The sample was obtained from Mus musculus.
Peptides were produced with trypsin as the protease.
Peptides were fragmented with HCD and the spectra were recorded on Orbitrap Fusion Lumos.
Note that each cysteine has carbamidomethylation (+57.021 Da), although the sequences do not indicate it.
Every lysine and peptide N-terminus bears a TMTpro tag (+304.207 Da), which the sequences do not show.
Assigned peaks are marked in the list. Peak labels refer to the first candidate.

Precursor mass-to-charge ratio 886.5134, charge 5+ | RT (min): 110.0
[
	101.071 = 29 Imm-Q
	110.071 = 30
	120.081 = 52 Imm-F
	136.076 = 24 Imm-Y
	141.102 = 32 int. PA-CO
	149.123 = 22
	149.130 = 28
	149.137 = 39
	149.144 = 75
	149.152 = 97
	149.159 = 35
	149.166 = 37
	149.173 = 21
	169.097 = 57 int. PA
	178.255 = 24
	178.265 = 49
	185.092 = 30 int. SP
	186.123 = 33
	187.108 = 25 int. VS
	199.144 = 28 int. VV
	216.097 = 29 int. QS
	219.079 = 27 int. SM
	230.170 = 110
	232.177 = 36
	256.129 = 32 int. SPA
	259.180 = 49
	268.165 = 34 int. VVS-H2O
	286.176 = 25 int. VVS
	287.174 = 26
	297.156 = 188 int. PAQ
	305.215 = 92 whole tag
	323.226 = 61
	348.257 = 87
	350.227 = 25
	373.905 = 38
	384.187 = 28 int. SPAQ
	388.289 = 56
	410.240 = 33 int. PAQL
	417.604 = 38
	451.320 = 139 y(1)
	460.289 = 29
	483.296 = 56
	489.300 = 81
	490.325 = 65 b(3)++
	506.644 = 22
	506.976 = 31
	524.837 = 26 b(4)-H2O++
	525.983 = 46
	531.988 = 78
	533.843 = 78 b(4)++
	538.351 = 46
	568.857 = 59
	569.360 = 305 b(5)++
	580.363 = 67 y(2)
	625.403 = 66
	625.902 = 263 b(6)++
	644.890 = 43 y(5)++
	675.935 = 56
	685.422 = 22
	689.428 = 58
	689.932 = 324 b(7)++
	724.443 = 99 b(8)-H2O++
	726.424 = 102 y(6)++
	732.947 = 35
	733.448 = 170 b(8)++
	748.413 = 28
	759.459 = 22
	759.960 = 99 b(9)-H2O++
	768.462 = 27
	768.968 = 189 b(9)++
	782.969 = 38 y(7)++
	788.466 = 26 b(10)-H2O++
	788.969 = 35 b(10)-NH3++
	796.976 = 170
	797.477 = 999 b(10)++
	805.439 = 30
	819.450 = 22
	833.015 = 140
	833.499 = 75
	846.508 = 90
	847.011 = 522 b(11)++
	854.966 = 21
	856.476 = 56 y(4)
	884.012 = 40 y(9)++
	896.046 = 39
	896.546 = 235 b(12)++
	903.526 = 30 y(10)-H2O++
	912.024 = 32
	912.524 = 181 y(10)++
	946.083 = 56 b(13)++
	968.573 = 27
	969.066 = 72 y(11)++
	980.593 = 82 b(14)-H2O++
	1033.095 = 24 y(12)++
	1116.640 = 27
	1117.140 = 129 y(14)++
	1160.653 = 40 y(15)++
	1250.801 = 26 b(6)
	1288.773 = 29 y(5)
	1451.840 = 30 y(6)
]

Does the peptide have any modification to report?
Negative.

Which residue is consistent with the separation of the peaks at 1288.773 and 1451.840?
Gap of 163.067 observed, consistent with residue mass 163.063 for tyrosine (Y).

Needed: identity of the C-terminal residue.
Lysine, written K.

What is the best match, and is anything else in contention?
#1 EKISALQSAGVVVSMSPAQLGTTIYKEFEK (prob. 99%)

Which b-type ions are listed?
b3, b4, b5, b6, b7, b8, b9, b10, b11, b12 and b13.

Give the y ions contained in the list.
y1, y2, y4, y5, y6, y7, y9, y10, y11, y12, y14 and y15.

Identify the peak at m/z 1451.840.
m/z 1451.840 is due to y(6), that is, the last 6 residues (YKEFEK), charge 1+.